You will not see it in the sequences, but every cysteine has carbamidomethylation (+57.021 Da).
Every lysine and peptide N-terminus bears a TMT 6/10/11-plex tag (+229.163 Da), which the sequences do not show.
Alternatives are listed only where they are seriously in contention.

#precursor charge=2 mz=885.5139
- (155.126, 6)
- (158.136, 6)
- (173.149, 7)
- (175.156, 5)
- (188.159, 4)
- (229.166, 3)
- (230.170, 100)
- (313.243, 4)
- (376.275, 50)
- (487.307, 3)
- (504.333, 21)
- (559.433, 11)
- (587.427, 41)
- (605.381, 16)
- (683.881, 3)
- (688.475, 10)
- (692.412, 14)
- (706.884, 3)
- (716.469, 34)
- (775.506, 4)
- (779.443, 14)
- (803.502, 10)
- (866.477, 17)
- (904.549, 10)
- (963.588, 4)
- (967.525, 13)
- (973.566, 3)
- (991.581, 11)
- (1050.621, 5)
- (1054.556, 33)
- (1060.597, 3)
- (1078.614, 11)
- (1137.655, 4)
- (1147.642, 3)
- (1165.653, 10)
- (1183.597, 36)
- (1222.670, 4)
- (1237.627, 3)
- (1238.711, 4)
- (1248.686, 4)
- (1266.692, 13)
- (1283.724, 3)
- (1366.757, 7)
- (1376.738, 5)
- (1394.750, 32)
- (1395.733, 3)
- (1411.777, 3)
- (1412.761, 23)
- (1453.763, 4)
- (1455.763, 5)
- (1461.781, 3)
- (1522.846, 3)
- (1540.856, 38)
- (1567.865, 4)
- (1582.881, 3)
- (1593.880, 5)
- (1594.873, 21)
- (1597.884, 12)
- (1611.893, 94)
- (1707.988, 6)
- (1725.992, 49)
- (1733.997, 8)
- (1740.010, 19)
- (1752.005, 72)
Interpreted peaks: cleaved tag (230.17); y1 (376.28); y2-NH3 (487.31); y2 (504.33); a1 (559.43); b1 (587.43); y3 (605.38); a2 (688.48); y4 (692.41); b2 (716.47); a3 (775.51); y5 (779.44); b3 (803.50); y6 (866.48); b4 (904.55); a5 (963.59); y7 (967.53); b5-H2O (973.57); b5 (991.58); a6 (1050.62); y8 (1054.56); b6-H2O (1060.60); b6 (1078.61); a7 (1137.66); b7-H2O (1147.64); b7 (1165.65); y9 (1183.60); b8-H2O (1248.69); b8 (1266.69); a9 (1366.76); b9-H2O (1376.74); b9 (1394.75)
Putative peptide: KESTSSSTQK, probability 99%
Mods: only the fixed ones
Calculated monoisotopic mass: 1769.0139 Da
Error: -0.4 ppm
Backbone bonds with an ion: 9 of 9
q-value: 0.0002
Precursor neutral mass: 1769.013 Da
Order taken from the database: none

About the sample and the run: Species: Staphylococcus aureus. The protease used was trypsin. MS/MS acquired on Q Exactive.